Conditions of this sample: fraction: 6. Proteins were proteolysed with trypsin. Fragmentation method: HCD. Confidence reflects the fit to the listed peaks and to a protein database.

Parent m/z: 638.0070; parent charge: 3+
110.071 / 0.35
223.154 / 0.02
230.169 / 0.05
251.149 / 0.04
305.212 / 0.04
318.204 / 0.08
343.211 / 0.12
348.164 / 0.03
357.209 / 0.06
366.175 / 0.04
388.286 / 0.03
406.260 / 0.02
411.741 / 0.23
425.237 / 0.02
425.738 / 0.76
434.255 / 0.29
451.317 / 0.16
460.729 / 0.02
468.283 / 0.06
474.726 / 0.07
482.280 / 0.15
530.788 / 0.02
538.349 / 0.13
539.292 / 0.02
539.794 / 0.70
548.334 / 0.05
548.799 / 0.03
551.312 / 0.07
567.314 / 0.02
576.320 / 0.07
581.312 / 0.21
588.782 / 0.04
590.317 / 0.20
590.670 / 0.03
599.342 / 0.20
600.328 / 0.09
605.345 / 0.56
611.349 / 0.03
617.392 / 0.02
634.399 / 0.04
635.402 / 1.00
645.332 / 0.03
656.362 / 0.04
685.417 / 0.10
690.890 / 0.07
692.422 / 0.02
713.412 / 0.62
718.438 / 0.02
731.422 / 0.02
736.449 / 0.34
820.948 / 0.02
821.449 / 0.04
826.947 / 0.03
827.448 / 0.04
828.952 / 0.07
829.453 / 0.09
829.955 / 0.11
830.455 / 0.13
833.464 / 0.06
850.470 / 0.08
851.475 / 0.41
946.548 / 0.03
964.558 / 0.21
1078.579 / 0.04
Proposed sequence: [TMTpro]-EPS[Phospho]LHLDTPSK[TMTpro] - secure
Calculated monoisotopic mass: 1911.0000 Da
Share of listed intensity explained: 78%
Bonds covered: 8 of 10
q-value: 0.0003
Neutral mass: 1910.999 Da
Fragment ions: y1 +K[TMTpro] (451.317), y2 +S (538.349), y3 +P (635.402), y3++ (318.204), y4 +T (736.449), y5 +D (851.475), y6 +L (964.558), y7++ +H (551.312), b1 +[TMTpro]-E (434.255), b5++ (474.726), b7++ +LD (588.782), y3-H2O (617.392), y4-H2O (718.438), y5-H2O (833.464), y6-H2O (946.548), y8-NH3++ (599.342), y10-H3PO4++ (690.890), b3-H3PO4 (600.328), b4-H3PO4 (713.412), b5-H3PO4 (850.470), b5-H3PO4++ (425.738), b6-H3PO4++ (482.280), b7-H3PO4 (1078.579), b7-H3PO4++ (539.794), b8-H3PO4++ (590.317), a1 (406.260), prec-H3PO4+++ (605.345), internal-LH-CO (223.154), internal-LH (251.149), internal-HLD (366.175), immonium H (110.071), intact tag (305.212)